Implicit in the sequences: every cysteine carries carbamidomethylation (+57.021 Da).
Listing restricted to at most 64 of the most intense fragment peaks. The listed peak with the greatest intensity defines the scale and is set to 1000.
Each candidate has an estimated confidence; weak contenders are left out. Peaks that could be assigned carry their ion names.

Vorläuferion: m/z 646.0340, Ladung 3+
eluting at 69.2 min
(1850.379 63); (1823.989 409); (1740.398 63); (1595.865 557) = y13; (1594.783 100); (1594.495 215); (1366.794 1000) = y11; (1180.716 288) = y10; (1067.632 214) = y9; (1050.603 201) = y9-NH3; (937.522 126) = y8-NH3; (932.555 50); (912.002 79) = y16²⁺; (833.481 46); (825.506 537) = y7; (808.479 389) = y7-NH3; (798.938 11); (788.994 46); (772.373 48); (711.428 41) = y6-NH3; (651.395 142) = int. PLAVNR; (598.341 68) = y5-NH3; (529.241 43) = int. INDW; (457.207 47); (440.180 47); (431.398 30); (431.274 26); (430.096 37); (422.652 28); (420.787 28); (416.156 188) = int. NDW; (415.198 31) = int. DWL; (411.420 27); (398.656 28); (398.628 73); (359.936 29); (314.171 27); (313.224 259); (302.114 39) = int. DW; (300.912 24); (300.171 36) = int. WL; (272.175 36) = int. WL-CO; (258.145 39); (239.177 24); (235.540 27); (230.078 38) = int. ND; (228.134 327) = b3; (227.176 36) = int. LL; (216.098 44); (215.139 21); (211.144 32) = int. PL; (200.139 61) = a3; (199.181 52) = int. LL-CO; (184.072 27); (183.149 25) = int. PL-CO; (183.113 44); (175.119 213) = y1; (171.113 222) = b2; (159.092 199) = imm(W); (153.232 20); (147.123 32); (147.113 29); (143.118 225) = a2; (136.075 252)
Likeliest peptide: LGGINDWLLEPLAVNRR (99%)
Precursor mass error: +5.7 ppm; Explained intensity: 70%; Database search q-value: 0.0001; Order taken from the database: N5-D6, L9-E10, P11-R16

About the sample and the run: The sample was obtained from Schistosoma mansoni. Sample conditions: material: esophageal fragment; time: adult, 45 days after mouse infection. The protein sample was treated with trypsin for digestion.